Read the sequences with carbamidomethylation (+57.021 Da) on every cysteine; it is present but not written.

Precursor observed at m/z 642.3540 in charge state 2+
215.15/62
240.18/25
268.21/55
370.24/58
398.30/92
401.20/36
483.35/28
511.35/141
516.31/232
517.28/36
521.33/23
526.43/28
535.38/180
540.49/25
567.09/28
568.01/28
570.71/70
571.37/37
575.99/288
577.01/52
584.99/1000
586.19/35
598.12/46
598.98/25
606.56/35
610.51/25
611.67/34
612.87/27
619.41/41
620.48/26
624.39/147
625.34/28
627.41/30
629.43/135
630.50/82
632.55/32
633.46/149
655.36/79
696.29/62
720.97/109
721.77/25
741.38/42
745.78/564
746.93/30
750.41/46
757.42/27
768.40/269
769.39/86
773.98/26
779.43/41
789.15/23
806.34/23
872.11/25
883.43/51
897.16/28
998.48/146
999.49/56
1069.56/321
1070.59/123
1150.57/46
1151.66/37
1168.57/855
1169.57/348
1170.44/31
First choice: LTAPGSQLPGFVP 99%
Mods: none | Chemical formula: C60H94N14O17 | Calculated monoisotopic mass: 1282.6921 Da | Explained intensity: 45% | Backbone bonds with an ion: 6 of 12 | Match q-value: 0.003 | Taxon: Homo sapiens | Precursor neutral mass: 1282.693 Da | Termini: one end was not made by the enzyme | Residues the ladder does not order: L1-T2, P4-S6, P9-V12
Fragment assignments: 1168.57 is b12, 1169.57 is b12 M+1, 1069.56 is y11, 768.40 is b8, 516.31 is y5, 633.46 is p-H2O^2+, 998.48 is y10, 629.43 is y6, 1070.59 is y11 M+1, 769.39 is b8 M+1, 655.36 is b7, 999.49 is y10 M+1, 268.21 is b3-H2O, 883.43 is y9-H2O, 750.41 is b8-H2O, 1150.57 is b12-H2O, 401.20 is y4-H2O, 517.28 is y5 M+1, 757.42 is y7

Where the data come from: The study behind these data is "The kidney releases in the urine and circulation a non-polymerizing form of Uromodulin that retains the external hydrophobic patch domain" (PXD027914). Sample: Homo sapiens. Sample details: method: Orbitrap Fusion Lumos, chymotrypsin digest, CID. Digestion: chymotrypsin. Ion dissociation was performed by CID. Fragment masses are of low resolution, good to about 0.5 m/z.